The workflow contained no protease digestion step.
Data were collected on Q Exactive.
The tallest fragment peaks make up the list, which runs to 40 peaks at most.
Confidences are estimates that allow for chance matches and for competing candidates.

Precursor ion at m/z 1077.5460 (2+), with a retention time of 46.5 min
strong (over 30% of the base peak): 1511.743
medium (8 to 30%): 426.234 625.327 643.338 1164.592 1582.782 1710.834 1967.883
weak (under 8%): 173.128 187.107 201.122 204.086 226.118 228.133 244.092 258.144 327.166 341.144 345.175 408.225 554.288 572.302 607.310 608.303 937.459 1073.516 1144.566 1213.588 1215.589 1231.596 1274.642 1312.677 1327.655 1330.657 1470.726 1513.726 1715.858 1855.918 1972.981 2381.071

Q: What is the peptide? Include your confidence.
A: SLGSVQAPSYGARPVSSAASVY (0.99)

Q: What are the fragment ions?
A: a2 at 173.13, int. SV at 187.11, b2 at 201.12, int. VQ at 228.13, b3 at 258.14, b4-H2O at 327.17, b4 at 345.18, b5-H2O at 426.23, y11++ at 554.29, b6 at 572.30, b7-H2O at 625.33, b7 at 643.34, b20++ at 937.46, y12 at 1164.59, b13 at 1274.64, y13 at 1327.66, y15 at 1511.74, y16 at 1582.78, y17 at 1710.83, b18 at 1715.86, b20-H2O at 1855.92, b21 at 1972.98

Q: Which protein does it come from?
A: Keratin, type I cytoskeletal 18 (KRT18, P05783, Homo sapiens), residues 15 to 36.

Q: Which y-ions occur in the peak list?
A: y11, y12, y13, y15, y16 and y17.

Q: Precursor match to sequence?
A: Calculation gives m/z 1077.5449, hence an error of +1.0 ppm.